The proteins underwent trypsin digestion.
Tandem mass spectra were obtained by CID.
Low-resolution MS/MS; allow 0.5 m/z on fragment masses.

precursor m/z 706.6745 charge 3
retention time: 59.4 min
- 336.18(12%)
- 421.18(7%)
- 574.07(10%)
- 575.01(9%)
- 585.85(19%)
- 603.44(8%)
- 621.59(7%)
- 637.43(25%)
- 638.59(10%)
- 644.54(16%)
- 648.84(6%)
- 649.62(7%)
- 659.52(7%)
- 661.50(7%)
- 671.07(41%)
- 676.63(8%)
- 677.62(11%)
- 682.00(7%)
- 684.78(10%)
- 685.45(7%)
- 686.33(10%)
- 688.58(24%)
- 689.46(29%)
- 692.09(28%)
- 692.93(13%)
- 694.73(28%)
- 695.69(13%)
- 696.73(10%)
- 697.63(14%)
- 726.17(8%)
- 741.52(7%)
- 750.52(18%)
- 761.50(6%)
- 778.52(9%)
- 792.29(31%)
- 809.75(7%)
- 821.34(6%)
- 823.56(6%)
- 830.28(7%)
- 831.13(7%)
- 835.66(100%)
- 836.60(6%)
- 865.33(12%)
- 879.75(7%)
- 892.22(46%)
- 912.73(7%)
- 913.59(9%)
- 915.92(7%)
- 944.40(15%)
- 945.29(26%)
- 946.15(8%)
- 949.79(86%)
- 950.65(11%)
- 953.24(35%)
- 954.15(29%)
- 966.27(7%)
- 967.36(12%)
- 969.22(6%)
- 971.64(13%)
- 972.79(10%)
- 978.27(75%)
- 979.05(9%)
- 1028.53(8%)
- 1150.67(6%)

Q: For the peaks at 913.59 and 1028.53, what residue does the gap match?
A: Taking the difference yields 114.94, in agreement with aspartate (D), residue mass 115.03.

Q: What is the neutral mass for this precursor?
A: It comes to 2117.002 Da, via (m/z − 1.00728) × 3.

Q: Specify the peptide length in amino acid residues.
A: 18 residues long.

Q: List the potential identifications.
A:
1. YGDLSNQPSKDYIFDIDK	firm

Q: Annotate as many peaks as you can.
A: 336.18: b3, 603.44: b11++, 637.43: y5, 638.59: y5 13C, 671.07: y11++, 684.78: b12++, 726.17: y12-H2O++, 741.52: b13++, 750.52: y6, 761.50: b7-NH3, 778.52: b7, 792.29: y13++, 835.66: y14++, 892.22: y15++, 913.59: y7, 949.79: y16++, 969.22: y17-H2O++, 978.27: y17++, 1028.53: y8

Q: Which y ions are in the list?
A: y5, y6, y7, y8, y11, y13, y14, y15, y16 and y17.